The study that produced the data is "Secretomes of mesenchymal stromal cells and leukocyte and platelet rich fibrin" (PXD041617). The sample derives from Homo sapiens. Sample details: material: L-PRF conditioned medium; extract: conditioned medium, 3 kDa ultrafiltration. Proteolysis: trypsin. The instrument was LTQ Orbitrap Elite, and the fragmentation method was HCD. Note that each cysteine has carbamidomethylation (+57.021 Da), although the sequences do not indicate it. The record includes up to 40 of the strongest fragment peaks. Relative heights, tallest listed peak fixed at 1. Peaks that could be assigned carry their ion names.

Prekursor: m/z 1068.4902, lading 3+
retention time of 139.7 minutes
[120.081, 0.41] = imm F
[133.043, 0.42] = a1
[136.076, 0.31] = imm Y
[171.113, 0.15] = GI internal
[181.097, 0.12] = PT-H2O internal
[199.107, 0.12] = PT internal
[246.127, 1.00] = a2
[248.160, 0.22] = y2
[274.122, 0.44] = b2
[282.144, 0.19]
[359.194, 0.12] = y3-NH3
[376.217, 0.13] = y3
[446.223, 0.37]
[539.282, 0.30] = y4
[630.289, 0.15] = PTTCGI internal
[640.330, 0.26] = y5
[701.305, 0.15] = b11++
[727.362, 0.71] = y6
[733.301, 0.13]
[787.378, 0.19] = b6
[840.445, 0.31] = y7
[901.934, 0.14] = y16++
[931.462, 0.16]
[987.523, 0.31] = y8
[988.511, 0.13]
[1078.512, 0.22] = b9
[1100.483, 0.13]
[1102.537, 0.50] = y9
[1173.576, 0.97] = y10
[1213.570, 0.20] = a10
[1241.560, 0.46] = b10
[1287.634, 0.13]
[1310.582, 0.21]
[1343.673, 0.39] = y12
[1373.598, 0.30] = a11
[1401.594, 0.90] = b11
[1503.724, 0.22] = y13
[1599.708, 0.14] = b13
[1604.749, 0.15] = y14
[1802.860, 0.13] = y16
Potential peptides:
1. CILDERFGSYCPTTCGIADFLSTYQTK, near certain, 99%
Precursor error: +2.4 ppm
Backbone bonds with an ion: 17 of 26
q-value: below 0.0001
Protein: Fibrinogen gamma chain (FGG, P02679)
Taxon: Homo sapiens
Observed mass: 3202.449 Da
Cleavage: one end was not made by the enzyme